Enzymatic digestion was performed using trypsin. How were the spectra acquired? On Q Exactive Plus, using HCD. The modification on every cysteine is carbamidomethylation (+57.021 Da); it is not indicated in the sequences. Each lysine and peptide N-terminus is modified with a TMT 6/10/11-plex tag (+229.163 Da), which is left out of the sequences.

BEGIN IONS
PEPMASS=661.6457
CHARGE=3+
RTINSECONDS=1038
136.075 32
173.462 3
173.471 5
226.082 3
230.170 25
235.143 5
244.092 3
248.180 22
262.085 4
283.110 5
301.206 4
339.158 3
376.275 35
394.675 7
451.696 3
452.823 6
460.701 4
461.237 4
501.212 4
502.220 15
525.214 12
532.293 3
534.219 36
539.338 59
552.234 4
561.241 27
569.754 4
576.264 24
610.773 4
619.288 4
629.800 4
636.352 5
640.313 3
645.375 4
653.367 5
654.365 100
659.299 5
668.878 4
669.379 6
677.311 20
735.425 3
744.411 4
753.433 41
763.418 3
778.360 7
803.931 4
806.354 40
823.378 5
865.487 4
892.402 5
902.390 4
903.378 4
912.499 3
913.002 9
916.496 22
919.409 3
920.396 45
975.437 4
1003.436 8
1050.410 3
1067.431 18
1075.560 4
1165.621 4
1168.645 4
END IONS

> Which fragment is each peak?
376.275 y1 +K; 539.338 y2 +Y; 654.365 y3 +D; 753.433 y4 +V; 916.496 y5 +Y; 301.206 b1 +A; 461.237 b2 +C; 576.264 b3 +D; 677.311 b4 +T; 806.354 b5 +E; 920.396 b6 +N; 1067.431 b7 +M[+15.9949]; 636.352 y3-H2O; 735.425 y4-H2O; 659.299 b4-H2O; 902.390 b6-H2O; 903.378 b6-NH3; 1003.436 b7-CH4SO; 1050.410 b7-NH3; 778.360 a5; 892.402 a6; 640.313 precursor-CH4SO+++; 226.082 internal EN-H2O; 244.092 internal EN; 262.085 internal NM[+15.9949]; 136.075 imm. Y; 230.170 intact tag

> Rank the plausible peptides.
ACDTENM[+15.9949]YVDYK
Match confidence: 99%

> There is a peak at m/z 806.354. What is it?
m/z 806.354 is assigned as b5, that is, the first 5 residues (ACDTE), charge 1+.

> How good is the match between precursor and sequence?
From the calculated m/z, 661.6462, an error of -0.7 ppm follows.